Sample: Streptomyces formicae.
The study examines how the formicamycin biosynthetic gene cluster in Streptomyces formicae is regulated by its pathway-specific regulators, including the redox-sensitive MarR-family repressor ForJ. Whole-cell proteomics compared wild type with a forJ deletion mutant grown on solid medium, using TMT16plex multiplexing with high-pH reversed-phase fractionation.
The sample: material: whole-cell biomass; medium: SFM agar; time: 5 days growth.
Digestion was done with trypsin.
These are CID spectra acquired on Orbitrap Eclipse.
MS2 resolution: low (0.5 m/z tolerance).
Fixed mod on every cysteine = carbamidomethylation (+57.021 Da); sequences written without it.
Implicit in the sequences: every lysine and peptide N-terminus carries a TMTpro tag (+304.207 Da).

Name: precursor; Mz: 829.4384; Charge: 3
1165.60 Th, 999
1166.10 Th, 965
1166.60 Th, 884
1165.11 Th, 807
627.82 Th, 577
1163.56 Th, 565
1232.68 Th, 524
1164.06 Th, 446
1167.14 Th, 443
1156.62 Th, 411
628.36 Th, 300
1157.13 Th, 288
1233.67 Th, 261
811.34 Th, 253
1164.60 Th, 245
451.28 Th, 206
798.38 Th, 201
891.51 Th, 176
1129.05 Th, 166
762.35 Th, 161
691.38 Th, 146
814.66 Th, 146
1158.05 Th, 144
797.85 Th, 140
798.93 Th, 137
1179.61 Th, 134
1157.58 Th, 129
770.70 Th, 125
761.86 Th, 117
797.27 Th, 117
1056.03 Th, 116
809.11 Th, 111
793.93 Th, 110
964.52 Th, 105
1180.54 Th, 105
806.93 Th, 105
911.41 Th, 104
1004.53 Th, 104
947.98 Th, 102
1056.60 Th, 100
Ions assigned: no assignments
Best candidate: no confident match